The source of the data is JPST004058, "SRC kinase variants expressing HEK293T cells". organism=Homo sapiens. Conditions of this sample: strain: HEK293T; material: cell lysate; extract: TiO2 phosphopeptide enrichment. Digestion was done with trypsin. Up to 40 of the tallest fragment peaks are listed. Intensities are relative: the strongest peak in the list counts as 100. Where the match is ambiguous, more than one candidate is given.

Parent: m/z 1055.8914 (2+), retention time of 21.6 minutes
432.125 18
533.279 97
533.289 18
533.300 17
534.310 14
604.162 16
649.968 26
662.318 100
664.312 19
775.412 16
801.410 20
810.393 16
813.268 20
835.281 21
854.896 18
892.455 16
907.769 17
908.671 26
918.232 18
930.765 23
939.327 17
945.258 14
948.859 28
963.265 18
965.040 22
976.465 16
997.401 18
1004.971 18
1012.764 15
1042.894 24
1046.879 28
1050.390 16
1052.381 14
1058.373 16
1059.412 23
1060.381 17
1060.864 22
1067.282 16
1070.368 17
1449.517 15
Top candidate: DDEDEDEDEDEIEPAAM(ox)K
ID confidence: strong, 85%
Elemental formula: C82H123N19O44S | Calculated monoisotopic mass: 2109.7692 Da | Precursor mass error: -0.5 ppm | Explained intensity: 32% | From protein: Nucleolin (NCL, P19338) | Order not shown by the fragments: D1-E5, D6-D8, E9-E11, P14-K18
What each peak is: 533.279 y5 | 662.318 y6 | 775.412 y7 | 604.162 b5 | 963.265 b8 | 945.258 b8-H2O | 1046.879 precursor-H2O(2+)